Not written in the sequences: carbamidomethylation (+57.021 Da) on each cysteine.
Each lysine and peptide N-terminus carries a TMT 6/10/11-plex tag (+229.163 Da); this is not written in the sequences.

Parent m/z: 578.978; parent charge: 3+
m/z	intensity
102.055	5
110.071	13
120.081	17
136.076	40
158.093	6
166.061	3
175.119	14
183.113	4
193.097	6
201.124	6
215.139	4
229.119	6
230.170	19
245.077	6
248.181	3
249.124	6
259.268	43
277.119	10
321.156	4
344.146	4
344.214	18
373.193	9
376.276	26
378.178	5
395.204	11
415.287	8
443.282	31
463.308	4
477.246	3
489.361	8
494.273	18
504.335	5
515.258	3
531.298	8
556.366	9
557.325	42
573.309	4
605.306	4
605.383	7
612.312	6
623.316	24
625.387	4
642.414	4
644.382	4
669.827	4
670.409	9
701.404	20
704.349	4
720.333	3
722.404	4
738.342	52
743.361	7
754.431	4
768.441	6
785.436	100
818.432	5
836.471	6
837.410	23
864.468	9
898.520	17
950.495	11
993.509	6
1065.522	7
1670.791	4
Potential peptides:
1. NVNLDLVDEVGYR - confident, 99%
Modifications: only the fixed ones
Calculated monoisotopic mass: 1733.9151 Da
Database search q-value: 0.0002
Source protein: Cytochrome c biogenesis protein ResC (resC, P35162)
Protein's organism: Bacillus subtilis
Residues whose order the peaks leave open: G11-Y12
Peak labels: 102.055 -> imm. E, 136.076 -> imm. Y, 158.093 -> y1-NH3+, 175.119 -> y1+, 201.124 -> internal LD-CO, 229.119 -> internal LD, 230.170 -> tag ion, 245.077 -> internal DE, 321.156 -> y2-NH3+, 344.146 -> internal VDE, 344.214 -> b1+, 378.178 -> y3-NH3+, 395.204 -> y3+, 415.287 -> a2+, 443.282 -> b2+, 477.246 -> y4-NH3+, 494.273 -> y4+, 557.325 -> b3+, 573.309 -> precursor-NH3+++, 605.306 -> y5-H2O+, 623.316 -> y5+, 642.414 -> a4+, 670.409 -> b4+, 720.333 -> y6-H2O+, 738.342 -> y6+, 785.436 -> b5+, 837.410 -> y7+, 898.520 -> b6+, 950.495 -> y8+, 1065.522 -> y9+

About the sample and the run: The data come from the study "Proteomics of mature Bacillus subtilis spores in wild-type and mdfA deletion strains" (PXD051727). This sample is of Bacillus subtilis PY79 origin. Sample details: strain: PY79; material: mature spores; extract: high pH reversed-phase peptide fraction; fraction: 2. Digestion protease: trypsin. The peptides were measured on Orbitrap Fusion.